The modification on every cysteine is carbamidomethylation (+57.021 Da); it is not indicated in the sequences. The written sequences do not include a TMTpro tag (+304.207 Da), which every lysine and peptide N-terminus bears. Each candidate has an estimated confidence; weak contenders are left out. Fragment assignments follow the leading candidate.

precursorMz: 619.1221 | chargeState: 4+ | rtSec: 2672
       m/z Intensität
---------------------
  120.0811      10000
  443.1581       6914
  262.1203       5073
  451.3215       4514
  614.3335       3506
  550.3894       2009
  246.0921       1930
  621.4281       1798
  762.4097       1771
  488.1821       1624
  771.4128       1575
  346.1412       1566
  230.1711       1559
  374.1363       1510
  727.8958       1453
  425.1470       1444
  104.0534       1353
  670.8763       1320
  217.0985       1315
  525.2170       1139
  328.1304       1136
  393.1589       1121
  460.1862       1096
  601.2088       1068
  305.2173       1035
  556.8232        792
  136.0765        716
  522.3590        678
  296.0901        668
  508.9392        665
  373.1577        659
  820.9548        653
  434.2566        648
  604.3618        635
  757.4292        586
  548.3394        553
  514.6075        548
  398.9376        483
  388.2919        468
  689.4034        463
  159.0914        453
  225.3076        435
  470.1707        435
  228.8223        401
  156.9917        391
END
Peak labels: 104.0534: imm M | 305.2173: intact tag | 434.2566: b1 | 451.3215: y1 | 550.3894: y2 | 556.8232: b4^2+ | 614.3335: b5^2+ | 621.4281: y3 | 670.8763: b6^2+ | 727.8958: b7^2+ | 762.4097: b8-18^2+ | 771.4128: b8^2+ | 820.9548: b9^2+
Match: EMDKDLNSVVIAVK (confidence 99%)
Formula: C91[13C]21H192N20[15N]6O32S
Calculated mass: 2472.4443 Da
Precursor mass error: +6.0 ppm
Bonds covered: 10 of 13
From protein: Phosphofurin acidic cluster sorting protein 1 (Pacs1, Q8K212)
Protein positions: 131-144
Protein's organism: Mus musculus
Observed mass: 2472.459 Da
Order taken from the database: M2-K4, V10-I11

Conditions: The sample was taken from Mus musculus. Experimental condition: material: medial prefrontal cortex. The enzyme used for digestion was trypsin. Spectra were acquired on Orbitrap Fusion Lumos.